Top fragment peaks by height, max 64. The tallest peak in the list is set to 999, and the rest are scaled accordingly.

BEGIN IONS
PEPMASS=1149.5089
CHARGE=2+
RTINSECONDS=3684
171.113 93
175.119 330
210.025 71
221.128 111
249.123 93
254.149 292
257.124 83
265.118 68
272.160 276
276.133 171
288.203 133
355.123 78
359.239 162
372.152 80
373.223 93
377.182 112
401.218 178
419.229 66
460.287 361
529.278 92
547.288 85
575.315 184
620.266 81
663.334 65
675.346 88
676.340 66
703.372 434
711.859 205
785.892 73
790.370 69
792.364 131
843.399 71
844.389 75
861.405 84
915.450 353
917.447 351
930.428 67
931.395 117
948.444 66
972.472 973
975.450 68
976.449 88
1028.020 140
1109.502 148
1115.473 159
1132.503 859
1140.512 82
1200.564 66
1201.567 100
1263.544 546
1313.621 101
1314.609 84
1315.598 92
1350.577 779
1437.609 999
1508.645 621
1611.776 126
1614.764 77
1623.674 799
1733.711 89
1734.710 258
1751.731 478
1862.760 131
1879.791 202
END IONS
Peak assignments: 175.119 = y1+ +R; 288.203 = y2+ +I; 359.239 = y3+ +A; 460.287 = y4+ +T; 575.315 = y5+ +D; 703.372 = y6+ +Q; 915.450 = y8+ +PD; 972.472 = y9+ +G; 1132.503 = y10+ +C[Carbamidomethyl]; 1263.544 = y11+ +M; 1350.577 = y12+ +S; 1437.609 = y13+ +S; 1508.645 = y14+ +A; 1623.674 = y15+ +N[Deamidated]; 1751.731 = y16+ +Q; 1879.791 = y17+ +Q; 171.113 = b2+ +GL; 272.160 = b3+ +T; 419.229 = b4+ +F; 547.288 = b5+ +Q; 675.346 = b6+ +Q; 790.370 = b7+ +N[Deamidated]; 861.405 = b8+ +A; 948.444 = b9+ +S; 1115.473 = y10-NH3+; 1733.711 = y16-H2O+; 1734.710 = y16-NH3+; 1862.760 = y17-NH3+; 931.395 = y17-H2O++; 254.149 = b3-H2O+; 401.218 = b4-H2O+; 529.278 = b5-H2O+; 843.399 = b8-H2O+; 844.389 = b8-NH3+; 930.428 = b9-H2O+; 1140.512 = precursor-H2O++; 221.128 = internal TF-CO; 249.123 = internal TF; 257.124 = internal QQ; 276.133 = internal FQ; 372.152 = internal QQN[Deamidated]; 377.182 = internal TFQ
Likeliest peptide: GLTFQQN[Deamidated]ASSMC[Carbamidomethyl]GPDQDTAIR
Estimated confidence: firm, 99%
Modifications: deamidation on N7 and carbamidomethylation on C12
Calculated monoisotopic mass: 2297.0052 Da
Order not shown by the fragments: G1-L2, P14-D15

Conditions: Source organism: Homo sapiens. Sample details: material: lung tissue; clinical group: lung adenocarcinoma tumor; method: nanoLC-MS/MS, Q Exactive Plus, data-dependent, label-free. Fragmentation = HCD.